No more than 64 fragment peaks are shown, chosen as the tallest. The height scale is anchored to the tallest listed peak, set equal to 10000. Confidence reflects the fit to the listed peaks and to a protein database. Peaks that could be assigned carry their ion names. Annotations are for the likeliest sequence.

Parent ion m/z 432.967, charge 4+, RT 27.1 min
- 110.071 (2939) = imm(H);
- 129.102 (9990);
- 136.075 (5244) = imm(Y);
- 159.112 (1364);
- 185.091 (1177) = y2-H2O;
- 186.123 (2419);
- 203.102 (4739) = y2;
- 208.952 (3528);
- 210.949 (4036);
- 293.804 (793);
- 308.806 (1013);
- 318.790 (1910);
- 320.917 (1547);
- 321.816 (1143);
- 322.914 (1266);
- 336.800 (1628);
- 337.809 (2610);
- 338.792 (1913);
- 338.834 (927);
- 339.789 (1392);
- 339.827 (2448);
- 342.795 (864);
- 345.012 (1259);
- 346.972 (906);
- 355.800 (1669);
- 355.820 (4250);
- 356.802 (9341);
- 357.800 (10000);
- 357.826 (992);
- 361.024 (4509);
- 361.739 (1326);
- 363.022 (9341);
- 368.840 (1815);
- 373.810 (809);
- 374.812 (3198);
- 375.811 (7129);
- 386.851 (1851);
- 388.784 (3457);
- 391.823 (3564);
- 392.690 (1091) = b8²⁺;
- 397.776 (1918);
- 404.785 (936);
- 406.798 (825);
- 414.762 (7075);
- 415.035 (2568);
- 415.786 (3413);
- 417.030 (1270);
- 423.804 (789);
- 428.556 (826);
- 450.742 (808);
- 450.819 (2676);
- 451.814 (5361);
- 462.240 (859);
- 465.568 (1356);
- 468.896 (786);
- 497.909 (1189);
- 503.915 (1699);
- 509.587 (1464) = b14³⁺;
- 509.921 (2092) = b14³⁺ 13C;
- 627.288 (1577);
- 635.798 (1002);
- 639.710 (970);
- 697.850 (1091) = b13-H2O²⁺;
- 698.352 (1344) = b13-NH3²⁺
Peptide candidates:
  AGKSVTCHVKHYTNPS	uncertain
Neutral mass: 1727.839 Da

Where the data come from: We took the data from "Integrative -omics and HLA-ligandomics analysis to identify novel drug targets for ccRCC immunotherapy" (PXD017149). Species sampled: Homo sapiens. Recorded for this sample: material: tumor tissue; clinical group: clear cell renal cell carcinoma; extract: HLA class II peptides (Tü39 and L243 immunoprecipitation). The peptides were not produced by a protease digestion step. Mass spectrometer: LTQ Orbitrap. Fragmentation method: HCD.